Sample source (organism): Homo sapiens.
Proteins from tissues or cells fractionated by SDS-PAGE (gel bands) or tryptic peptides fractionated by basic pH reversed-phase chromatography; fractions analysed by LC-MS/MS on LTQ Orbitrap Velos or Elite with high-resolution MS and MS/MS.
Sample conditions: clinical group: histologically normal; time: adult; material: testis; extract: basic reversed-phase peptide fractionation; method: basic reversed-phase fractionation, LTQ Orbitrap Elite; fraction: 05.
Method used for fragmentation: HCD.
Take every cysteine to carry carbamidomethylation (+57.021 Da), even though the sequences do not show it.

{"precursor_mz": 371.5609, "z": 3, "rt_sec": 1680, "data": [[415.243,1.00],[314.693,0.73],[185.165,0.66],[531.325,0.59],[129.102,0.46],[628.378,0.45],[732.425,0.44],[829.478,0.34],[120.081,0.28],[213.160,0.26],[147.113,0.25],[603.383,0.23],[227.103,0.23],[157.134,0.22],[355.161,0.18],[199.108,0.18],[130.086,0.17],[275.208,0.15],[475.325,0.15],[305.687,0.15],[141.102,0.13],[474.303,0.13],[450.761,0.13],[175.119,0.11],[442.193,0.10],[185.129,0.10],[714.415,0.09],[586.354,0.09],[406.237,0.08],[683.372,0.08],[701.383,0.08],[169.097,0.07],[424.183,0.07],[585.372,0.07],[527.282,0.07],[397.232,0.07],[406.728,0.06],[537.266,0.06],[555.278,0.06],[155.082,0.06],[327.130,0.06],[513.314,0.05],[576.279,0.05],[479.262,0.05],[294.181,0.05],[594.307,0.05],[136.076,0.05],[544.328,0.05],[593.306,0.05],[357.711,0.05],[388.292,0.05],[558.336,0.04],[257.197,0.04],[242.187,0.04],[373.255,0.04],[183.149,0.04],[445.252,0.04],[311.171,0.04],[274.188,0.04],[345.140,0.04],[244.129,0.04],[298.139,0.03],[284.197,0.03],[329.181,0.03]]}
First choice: VLAPEQSLKK
Match confidence: very high, 99%
Modified residues: none
Elemental formula: C50H89N13O15
Monoisotopic mass: 1111.6601 Da
Mass error: +0.7 ppm
Intensity explained: 65%
Backbone bonds with an ion: 8 of 9
Precursor neutral mass: 1111.661 Da
What each peak is: 129.102 y1-H2O, 130.086 y1-NH3, 141.102 AP-CO internal, 147.113 y1, 157.134 LA-CO internal, 169.097 AP internal, 185.129 LA internal, 185.165 a2, 199.108 PE-CO internal, 213.160 b2, 227.103 PE internal, 242.187 LK internal, 257.197 y2-H2O, 275.208 y2, 284.197 b3, 298.139 APE internal, 311.171 QSL-H2O internal, 327.130 EQS-H2O internal, 329.181 QSL internal, 345.140 EQS internal, 355.161 PEQ internal, 357.711 y6-H2O^2+, 388.292 y3, 406.237 y7-H2O^2+, 406.728 y7-NH3^2+, 415.243 y7^2+, 442.193 PEQS internal, 450.761 y8^2+, 475.325 y4, 555.278 PEQSL internal, 585.372 y5-H2O, 586.354 y5-NH3, 603.383 y5, 683.372 PEQSLK internal, 714.415 y6-H2O, 732.425 y6, 829.478 y7